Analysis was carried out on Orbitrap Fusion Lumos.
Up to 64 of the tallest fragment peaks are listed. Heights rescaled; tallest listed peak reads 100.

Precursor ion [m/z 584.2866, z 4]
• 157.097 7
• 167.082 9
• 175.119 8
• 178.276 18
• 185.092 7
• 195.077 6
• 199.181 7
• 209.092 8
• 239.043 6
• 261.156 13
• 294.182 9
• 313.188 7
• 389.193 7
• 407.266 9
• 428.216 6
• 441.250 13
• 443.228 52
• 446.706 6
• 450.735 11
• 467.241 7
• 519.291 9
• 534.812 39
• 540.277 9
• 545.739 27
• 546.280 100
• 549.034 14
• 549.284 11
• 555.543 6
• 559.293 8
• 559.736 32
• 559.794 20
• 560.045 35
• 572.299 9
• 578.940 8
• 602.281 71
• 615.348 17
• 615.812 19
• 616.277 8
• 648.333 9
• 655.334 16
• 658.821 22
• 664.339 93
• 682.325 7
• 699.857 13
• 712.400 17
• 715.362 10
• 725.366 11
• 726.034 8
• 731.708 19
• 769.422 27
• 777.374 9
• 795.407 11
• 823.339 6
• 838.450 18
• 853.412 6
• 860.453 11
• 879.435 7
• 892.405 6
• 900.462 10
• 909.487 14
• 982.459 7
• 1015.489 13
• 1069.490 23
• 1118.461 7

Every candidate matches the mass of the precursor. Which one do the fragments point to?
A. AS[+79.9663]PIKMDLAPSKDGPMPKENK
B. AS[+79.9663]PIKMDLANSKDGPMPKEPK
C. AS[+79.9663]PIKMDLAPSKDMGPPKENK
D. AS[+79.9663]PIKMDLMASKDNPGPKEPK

Candidate C. b and y ion matches: 13 for A, 6 for B, 15 for C and 4 for D.

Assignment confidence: 0.99
Annotation: b2 (239.043), y2 (261.156), int. PSK (313.188), int. PSKD (428.216), y12+++ (443.228), y8++ (450.735), prec-H3PO4++++ (559.794), prec-H3PO4++++ M+1 (560.045), y10++ (572.299), y5 (615.348), y11++ (615.812), int. PSKDMG (616.277), y12-H2O++ (655.334), y12++ (664.339), y13++ (699.857), y6 (712.400), b7-H3PO4 (725.366), y7 (769.422), b7 (823.339), b8-H3PO4 (838.450), y16++ (879.435), y8 (900.462), b9-H3PO4 (909.487), y9 (1015.489)